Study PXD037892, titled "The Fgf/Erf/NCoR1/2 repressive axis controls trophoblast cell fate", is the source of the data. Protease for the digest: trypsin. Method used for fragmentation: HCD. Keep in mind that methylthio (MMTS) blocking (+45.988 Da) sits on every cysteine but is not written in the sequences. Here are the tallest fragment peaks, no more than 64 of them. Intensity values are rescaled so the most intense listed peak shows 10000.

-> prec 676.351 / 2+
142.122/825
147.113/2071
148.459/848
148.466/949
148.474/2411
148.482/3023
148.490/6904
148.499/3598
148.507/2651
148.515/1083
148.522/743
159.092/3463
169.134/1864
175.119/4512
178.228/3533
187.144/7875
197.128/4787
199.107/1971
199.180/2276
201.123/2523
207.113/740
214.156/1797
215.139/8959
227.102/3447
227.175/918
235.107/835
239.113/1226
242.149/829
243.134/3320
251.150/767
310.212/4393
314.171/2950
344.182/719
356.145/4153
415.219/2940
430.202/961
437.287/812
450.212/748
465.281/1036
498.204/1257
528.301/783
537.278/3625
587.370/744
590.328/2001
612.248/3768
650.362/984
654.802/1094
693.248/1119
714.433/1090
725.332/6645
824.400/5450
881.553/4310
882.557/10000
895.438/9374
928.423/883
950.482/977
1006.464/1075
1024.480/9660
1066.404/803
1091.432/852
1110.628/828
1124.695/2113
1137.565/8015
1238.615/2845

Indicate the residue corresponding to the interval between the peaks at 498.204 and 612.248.
Gap of 114.044 observed, consistent with residue mass 114.043 for asparagine (N).

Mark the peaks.
y1 +K at 147.113, y4 +TTC at 498.204, y5 +N at 612.248, y6 +L at 725.332, y7 +V at 824.400, y8 +A at 895.438, y9 +E at 1024.480, y10 +L at 1137.565, y11 +T at 1238.615, b2 +IT at 215.139, b5 +LEA at 528.301, y9-H2O at 1006.464, b2-H2O at 197.128, b3-H2O at 310.212, a2 at 187.144, LE internal at 243.134, LEA internal at 314.171, TLE internal at 344.182, TLEA internal at 415.219

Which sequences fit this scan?
#1 ITLEAVLNTTCK | confident, 99%